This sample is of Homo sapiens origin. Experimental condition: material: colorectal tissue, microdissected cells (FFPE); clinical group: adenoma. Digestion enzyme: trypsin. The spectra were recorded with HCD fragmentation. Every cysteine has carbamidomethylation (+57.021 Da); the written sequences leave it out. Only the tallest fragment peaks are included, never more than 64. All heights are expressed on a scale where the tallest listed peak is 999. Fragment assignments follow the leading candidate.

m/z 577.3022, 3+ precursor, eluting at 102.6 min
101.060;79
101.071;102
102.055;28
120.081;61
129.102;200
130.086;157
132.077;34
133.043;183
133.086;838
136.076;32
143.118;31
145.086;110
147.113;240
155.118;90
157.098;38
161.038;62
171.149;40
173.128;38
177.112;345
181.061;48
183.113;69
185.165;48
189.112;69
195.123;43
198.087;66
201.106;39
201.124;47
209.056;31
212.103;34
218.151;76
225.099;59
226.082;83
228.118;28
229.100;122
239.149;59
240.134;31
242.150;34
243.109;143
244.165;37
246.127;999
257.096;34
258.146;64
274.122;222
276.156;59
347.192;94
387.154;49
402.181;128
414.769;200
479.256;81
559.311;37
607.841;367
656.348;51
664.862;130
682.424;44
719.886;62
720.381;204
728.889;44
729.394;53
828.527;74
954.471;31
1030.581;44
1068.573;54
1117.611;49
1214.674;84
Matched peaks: 147.113 y(1) +K, 276.156 y(2) +E, 347.192 y(3) +A, 828.527 y(7), 414.769 y(7)++, 1030.581 y(9) +SD, 1117.611 y(10) +S, 559.311 y(10)++, 1214.674 y(11) +P, 607.841 y(11)++, 664.862 y(12)++ +N, 728.889 y(13)++ +Q, 274.122 b(2) +CL, 402.181 b(3) +Q, 129.102 y(1)-H2O, 130.086 y(1)-NH3, 258.146 y(2)-H2O, 656.348 y(12)-NH3++, 719.886 y(13)-H2O++, 720.381 y(13)-NH3++, 133.043 a(1), 246.127 a(2), 212.103 internal NP, 242.150 internal LQ, 243.109 internal QN, 387.154 internal PSSD, 101.071 Imm-Q, 102.055 Imm-E, 729.394 y(13)++ M+1
Top hit: CLQNPSSDIRLVAEK
Probability: 99%
Molecular formula: C72H124N22O25S; Share of listed intensity explained: 58%; Source protein: Stalled ribosome sensor GCN1 (GCN1, Q92616); Neutral mass: 1728.885 Da; Residues the ladder does not order: C1-L2, S7-D8, I9-V12